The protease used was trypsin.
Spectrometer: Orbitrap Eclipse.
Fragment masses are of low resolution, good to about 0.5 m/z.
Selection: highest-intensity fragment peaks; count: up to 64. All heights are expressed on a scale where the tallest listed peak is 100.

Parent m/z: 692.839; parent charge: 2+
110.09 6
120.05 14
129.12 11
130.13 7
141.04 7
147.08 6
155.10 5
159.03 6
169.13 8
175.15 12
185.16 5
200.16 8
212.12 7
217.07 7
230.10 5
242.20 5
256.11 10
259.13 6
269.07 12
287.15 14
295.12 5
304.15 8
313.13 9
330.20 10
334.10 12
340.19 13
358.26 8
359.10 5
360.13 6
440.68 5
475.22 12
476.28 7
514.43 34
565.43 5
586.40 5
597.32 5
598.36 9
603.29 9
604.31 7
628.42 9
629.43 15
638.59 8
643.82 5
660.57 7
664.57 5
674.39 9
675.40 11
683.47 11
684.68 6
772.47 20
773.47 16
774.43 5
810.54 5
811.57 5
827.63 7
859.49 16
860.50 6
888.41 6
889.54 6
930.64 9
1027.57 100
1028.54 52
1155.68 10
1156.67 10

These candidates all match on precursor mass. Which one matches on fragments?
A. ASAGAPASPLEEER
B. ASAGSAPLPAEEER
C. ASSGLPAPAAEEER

Select A (ASAGAPASPLEEER). Per candidate, the matched b and y ions number 13 for A, 6 for B and 3 for C.

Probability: 99%
Labelled peaks:
ion	m/z
y9+	1027.57
y9+ iso1	1028.54
y9++	514.43
y6+	772.47
y7+	859.49
b4+	287.15
b5-H2O+	340.19
b4-H2O+	269.07
y1+	175.15
y5+	675.40
a5+	330.20
y11+	1155.68
y8+	930.64
y2+	304.15
b5+	358.26
b2-H2O+	141.04
b3-H2O+	212.12
a4+	259.13
b2+	159.03
y7+ iso1	860.50
b3+	230.10